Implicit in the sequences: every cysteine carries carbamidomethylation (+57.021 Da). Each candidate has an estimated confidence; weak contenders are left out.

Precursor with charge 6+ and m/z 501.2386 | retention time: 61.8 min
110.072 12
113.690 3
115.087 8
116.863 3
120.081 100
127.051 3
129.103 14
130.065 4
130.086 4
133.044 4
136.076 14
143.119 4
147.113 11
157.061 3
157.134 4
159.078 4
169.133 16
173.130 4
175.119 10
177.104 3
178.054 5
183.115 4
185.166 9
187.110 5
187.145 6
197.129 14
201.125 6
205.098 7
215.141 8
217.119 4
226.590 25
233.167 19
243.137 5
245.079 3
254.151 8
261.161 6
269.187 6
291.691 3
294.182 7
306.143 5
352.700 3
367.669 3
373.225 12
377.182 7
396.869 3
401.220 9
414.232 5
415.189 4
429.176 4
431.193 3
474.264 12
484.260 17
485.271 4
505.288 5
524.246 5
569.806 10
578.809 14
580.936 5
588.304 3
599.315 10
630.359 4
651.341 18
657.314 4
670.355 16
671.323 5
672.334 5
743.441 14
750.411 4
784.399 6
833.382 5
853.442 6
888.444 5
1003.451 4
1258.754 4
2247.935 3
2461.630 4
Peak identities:
- 175.119: y1 +R
- 377.182: y3 +SD
- 524.246: y4 +F
- 671.323: y5 +F
- 784.399: y6 +L
- 672.334: y11++
- 599.315: b5
- 670.355: b6 +A
- 1003.451: b9 +MSD
- 110.072: imm(H)
- 120.081: imm(F)
- 133.044: imm(C(cam))
Call: LRVDDAMSDFLVCHAHDHVLFFSDR
ID confidence: 0.90
Lower-ranked matches: none
Mods: only the fixed ones
Theoretical neutral mass: 3001.3963 Da
Error: -2.8 ppm
Bonds covered: 9 of 24
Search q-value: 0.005
Precursor neutral mass: 3001.388 Da
Residues the ladder does not order: L1-D5, M7-D9, F10-H14, A15-V19, S23-D24

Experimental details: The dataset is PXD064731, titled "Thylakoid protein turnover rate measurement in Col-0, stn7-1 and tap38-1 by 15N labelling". The sample material stems from Arabidopsis thaliana. Recorded for this sample: strain: Col-0; genotype: wild type; treatment: 15N metabolic labelling. The peptides result from digestion with trypsin. Spectra were acquired by HCD fragmentation; the instrument was Orbitrap Exploris 240.